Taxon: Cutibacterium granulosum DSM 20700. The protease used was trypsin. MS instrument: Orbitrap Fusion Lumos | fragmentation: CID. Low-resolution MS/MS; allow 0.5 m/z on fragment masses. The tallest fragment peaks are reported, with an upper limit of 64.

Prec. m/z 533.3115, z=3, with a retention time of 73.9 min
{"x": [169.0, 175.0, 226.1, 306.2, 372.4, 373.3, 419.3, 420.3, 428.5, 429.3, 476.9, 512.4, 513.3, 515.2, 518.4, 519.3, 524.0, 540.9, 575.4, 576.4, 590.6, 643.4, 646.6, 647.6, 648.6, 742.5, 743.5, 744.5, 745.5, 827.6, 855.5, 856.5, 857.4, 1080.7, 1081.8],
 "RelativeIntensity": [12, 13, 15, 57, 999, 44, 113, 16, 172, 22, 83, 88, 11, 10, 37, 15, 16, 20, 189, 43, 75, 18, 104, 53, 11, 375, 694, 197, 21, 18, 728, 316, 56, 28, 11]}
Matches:
1. FPGEVLVIPAGVLMR	firm, 99%
Elemental formula: C75H124N18O18S
Bond coverage: 8 of 14
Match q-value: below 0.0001
Source protein: Xaa-Pro aminopeptidase (L860_08150, A0A9X5LT07)
Residues whose order the peaks leave open: F1-L6, M14-R15
Fragment matches: [(306.2, "y2"), (372.4, "y7^2"), (419.3, "y3"), (420.3, "y3 13C"), (428.5, "b8^2"), (476.9, "b9^2"), (512.4, "b10^2"), (518.4, "y4"), (519.3, "y4 13C"), (575.4, "y5"), (576.4, "y5 13C"), (590.6, "b12^2"), (643.4, "b6"), (646.6, "y6 or b13^2"), (742.5, "b7"), (743.5, "y7"), (744.5, "y7 13C"), (855.5, "b8"), (1080.7, "b11"), (1081.8, "b11 13C")]